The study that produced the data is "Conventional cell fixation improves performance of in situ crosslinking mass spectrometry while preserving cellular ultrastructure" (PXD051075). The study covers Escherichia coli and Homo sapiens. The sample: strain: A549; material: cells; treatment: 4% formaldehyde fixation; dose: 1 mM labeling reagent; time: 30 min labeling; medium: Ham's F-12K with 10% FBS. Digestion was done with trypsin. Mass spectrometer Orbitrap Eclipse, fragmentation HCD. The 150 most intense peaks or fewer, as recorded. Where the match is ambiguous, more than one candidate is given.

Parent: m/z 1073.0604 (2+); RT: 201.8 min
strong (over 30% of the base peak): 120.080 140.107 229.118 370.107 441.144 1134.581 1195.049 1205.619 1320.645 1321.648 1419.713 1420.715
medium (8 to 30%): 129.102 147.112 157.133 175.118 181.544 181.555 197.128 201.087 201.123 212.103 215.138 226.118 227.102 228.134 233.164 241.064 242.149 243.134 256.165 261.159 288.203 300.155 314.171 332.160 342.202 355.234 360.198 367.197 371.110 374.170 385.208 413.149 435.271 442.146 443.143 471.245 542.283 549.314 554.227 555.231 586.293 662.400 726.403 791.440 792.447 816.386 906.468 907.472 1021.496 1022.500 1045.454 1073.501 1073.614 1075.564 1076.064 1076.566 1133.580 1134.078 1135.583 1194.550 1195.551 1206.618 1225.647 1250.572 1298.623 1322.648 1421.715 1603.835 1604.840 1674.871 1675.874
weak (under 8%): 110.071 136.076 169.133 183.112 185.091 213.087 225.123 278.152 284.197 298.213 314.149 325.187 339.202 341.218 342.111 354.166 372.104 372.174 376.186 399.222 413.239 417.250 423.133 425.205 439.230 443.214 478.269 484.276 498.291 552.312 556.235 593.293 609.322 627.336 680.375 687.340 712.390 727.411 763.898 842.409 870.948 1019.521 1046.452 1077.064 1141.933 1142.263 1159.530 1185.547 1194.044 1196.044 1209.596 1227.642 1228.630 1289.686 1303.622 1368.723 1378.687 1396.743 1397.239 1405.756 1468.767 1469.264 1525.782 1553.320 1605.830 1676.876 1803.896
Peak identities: y1 +R 175.118; y2 +L 288.203; y3 +F 435.271; y4 +N 549.314; y5 +I 662.400; y6 +E 791.440; y7 +D 906.468; y13 1603.835; y14 +A 1674.871; b2 +VE 229.118; b3 +L 342.202; b4 +E 471.245; b5 +A 542.283; a2 201.123; Imm-F 120.080; y6 isotope 792.447; y7 isotope 907.472; y13 isotope 1604.840; y14 isotope 1675.874; y14 2nd isotope 1676.876
Possible identities:
1. VELEAK[Carbamidomethyl]VDALNDEINFLR: low
2. VELEAKVD[Carbamidomethyl]ALNDEINFLR: very low
Localization is not certain.